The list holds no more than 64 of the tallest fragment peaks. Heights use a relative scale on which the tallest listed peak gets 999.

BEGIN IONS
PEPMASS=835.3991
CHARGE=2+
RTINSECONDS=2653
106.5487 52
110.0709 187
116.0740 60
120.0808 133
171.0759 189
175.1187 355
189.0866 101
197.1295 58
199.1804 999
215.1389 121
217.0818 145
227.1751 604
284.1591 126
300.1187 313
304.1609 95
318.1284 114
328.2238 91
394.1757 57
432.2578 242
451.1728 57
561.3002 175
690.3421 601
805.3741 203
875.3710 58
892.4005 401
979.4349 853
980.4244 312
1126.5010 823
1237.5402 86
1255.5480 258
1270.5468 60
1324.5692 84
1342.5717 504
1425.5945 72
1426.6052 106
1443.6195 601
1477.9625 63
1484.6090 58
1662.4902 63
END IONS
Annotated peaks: 199.1804 a2 | 979.4349 y8 | 1126.5010 y9 | 227.1751 b2 | 690.3421 y5 | 1443.6195 y12 | 1342.5717 y11 | 892.4005 y7 | 175.1187 y1 | 300.1187 TSE-H2O internal | 1255.5480 y10 | 432.2578 y3 | 805.3741 y6 | 171.0759 TS-H2O internal | 561.3002 y4 | 217.0818 SE internal | 120.0808 imm F | 215.1389 LT internal | 318.1284 TSE internal | 1426.6052 y12-NH3 | 189.0866 TS internal | 304.1609 y2 | 328.2238 b3 | 1237.5402 y10-H2O | 1324.5692 y11-H2O | 197.1295 LT-H2O internal | 875.3710 y7-NH3
Candidate: ILTSEFSSDEEKER
Estimated confidence: 0.99
Chemical formula: C70H112N18O29
Theoretical neutral mass: 1668.7843 Da
Intensity explained: 88%
Cleavages seen: 12 of 13
Organism: Haloferax volcanii
Measured neutral mass: 1668.784 Da

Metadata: Species: Haloferax volcanii. Conditions of this sample: material: cytoplasmic extract, nickel affinity eluate; extract: His6-tag co-affinity isolation, tryptic digest. Digestion was done with trypsin. The peptide ions were fragmented by HCD; the mass spectrometer was LTQ Orbitrap Velos.